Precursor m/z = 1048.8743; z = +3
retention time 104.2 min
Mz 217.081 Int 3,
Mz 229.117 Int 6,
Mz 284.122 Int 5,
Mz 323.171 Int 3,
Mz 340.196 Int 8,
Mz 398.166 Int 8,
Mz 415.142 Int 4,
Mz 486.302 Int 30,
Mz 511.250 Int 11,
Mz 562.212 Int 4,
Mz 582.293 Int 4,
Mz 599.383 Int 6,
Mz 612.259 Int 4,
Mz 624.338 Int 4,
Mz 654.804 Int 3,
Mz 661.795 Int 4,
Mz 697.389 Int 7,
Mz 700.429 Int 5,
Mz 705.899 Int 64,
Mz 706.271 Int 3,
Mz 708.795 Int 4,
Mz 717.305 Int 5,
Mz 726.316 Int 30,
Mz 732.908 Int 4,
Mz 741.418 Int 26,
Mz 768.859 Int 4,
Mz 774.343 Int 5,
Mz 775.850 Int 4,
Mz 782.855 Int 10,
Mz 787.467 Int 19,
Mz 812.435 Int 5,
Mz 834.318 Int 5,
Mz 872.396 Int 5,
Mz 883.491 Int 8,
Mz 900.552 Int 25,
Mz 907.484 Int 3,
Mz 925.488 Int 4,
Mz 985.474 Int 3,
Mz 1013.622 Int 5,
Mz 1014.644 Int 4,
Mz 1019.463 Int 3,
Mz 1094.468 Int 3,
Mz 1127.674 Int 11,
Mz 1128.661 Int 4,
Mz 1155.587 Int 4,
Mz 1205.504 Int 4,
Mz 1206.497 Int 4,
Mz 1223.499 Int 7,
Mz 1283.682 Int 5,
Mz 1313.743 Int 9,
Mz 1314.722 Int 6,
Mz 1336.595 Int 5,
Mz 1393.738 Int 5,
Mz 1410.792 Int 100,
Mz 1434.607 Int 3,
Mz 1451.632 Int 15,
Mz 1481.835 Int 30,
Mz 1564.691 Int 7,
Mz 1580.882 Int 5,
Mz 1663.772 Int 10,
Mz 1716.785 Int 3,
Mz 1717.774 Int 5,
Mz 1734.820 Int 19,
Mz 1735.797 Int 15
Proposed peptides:
1) ESSEFSNANKEIDLVAPGENILSTLPNKK (0.99)
PTMs: none
Calculated mass: 3143.5986 Da
Matched intensity: 83%
Bonds covered: 16 of 28
Source protein: Intracellular serine protease (BATR1942_04315, A0ABM5LVQ0)
Location: 210-238
Neutral mass: 3143.601 Da
Labelled peaks: b2 217.081, int ID 229.117, int PGE 284.122, int PNK 340.196, int PGEN 398.166, b4-H2O 415.142, y4 486.302, int PGENI 511.250, b5-H2O 562.212, y5 599.383, b11++ 612.259, y13-NH3++ 697.389, y6 700.429, y13++ 705.899, b13-H2O++ 717.305, b13++ 726.316, y14-NH3++ 732.908, y14++ 741.418, b14-NH3++ 774.343, b14++ 782.855, y7 787.467, b8-H2O 834.318, y8 900.552, y9 1013.622, b10 1094.468, y10 1127.674, b11-H2O 1205.504, b11-NH3 1206.497, b11 1223.499, y12 1313.743, b12 1336.595, y13 1410.792, b13-NH3 1434.607, b13 1451.632, y14 1481.835, b14 1564.691, y15 1580.882, b15 1663.772, b16-H2O 1716.785, b16-NH3 1717.774, b16 1734.820

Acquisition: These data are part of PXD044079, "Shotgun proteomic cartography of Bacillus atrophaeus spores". Sample from Bacillus atrophaeus ATCC 9372. The sample: strain: ATCC 9372; material: spores; extract: SDS-PAGE single band, trypsin digest. Digestion: trypsin. The experiment used Q Exactive HF as its mass spectrometer.